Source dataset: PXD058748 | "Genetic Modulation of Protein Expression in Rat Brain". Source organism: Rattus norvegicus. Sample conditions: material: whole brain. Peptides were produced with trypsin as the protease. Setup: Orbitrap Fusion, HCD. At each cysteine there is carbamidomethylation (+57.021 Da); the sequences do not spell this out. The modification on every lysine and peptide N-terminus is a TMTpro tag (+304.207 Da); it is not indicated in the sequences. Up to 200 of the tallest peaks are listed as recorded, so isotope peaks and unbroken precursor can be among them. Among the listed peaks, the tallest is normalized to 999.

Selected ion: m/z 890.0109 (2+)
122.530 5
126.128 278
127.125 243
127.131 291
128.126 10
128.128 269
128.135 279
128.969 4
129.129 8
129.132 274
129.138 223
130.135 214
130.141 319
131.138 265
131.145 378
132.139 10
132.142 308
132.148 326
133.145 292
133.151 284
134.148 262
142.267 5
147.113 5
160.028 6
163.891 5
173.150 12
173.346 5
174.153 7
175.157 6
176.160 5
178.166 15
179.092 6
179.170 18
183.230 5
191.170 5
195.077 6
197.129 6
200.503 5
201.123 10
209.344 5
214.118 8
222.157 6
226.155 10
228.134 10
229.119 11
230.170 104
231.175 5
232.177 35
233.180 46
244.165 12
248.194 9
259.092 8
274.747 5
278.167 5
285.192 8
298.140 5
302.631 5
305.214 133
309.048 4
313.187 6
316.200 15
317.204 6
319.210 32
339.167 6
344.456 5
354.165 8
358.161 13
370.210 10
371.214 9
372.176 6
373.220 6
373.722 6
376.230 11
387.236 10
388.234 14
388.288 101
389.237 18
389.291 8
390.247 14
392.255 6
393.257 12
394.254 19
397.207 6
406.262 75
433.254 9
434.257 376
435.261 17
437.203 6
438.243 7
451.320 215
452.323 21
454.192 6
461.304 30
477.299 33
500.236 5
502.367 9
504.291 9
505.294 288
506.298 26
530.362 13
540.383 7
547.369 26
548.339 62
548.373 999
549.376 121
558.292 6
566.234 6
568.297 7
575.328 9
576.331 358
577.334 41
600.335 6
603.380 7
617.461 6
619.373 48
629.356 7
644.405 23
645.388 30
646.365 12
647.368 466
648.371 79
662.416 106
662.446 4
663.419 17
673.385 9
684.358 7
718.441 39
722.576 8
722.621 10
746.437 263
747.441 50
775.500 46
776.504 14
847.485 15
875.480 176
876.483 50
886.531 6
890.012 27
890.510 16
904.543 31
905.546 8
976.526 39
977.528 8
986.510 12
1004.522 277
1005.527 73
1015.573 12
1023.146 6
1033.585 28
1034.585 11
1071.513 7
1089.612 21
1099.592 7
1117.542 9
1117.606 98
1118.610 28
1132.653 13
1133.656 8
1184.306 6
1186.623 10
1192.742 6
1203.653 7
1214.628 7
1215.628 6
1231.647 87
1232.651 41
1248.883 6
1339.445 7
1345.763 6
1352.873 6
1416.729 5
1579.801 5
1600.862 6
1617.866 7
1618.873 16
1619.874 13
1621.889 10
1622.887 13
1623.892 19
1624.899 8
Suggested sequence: EAAAVEELNPK (confident)
Chemical formula: C66[13C]14H133N15[15N]4O25
Theoretical neutral mass: 1778.0071 Da
Mass error: +0.1 ppm
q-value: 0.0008
Protein: Nucleosome assembly protein 1-like 4 (Nap1l4, Q5U2Z3)
Organism: Rattus norvegicus
Precursor neutral mass: 1778.007 Da
Order not shown by the fragments: none
Fragment matches:
* 548.373 = y2
* 647.368 = b4
* 131.145 = tag reporter
* 434.257 = b1
* 576.331 = b3
* 132.148 = tag reporter
* 130.141 = tag reporter
* 132.142 = tag reporter
* 133.145 = tag reporter
* 127.131 = tag reporter
* 505.294 = b2
* 133.151 = tag reporter
* 128.135 = tag reporter
* 126.128 = tag reporter
* 1004.522 = b7
* 129.132 = tag reporter
* 128.128 = tag reporter
* 131.138 = tag reporter
* 746.437 = b5
* 134.148 = tag reporter
* 127.125 = tag reporter
* 129.138 = tag reporter
* 451.320 = y1
* 130.135 = tag reporter
* 875.480 = b6
* 305.214 = intact tag
* 549.376 = y2 M+1
* 662.416 = y3
* 1117.606 = b8
* 1231.647 = b9
* 648.371 = b4 M+1
* 406.262 = a1
* 1005.527 = b7 M+1
* 548.339 = a3
* 876.483 = b6 M+1
* 747.441 = b5 M+1
* 619.373 = a4
* 775.500 = y4
* 1232.651 = b9 M+1
* 577.334 = b3 M+1
* 718.441 = a5
* 976.526 = a7
* 477.299 = a2
* 904.543 = y5
* 645.388 = y3-NH3
* 1033.585 = y6
* 1118.610 = b8 M+1
* 890.012 = prec++
* 506.298 = b2 M+1
* 644.405 = y3-H2O
* 1089.612 = a8
* 452.323 = y1 M+1
* 435.261 = b1 M+1
* 663.419 = y3 M+1
* 890.510 = prec++ M+1
* 847.485 = a6
* 776.504 = y4 M+1
* 530.362 = y2-H2O
* 1132.653 = y7
* 358.161 = int(VEE)
* 986.510 = b7-H2O
* 1015.573 = y6-H2O
* 1034.585 = y6 M+1
* 229.119 = int(VE)
* 128.126 = tag reporter
* 228.134 = int(LN)
* 201.123 = int(VE-CO)
* 132.139 = tag reporter
* 673.385 = y10++
* 259.092 = int(EE)
* 977.528 = a7 M+1
* 354.165 = int(EEL-H2O)
* 129.129 = tag reporter
* 214.118 = int(AAA)
* 1133.656 = y7 M+1
* 905.546 = y5 M+1
* 1203.653 = a9
* 1099.592 = b8-H2O
* 1214.628 = b9-NH3
* 629.356 = b4-H2O
* 1215.628 = b9-NH3 M+1
* 372.176 = int(EEL)
* 886.531 = y5-H2O
* 1345.763 = y10
* 313.187 = int(AAAV)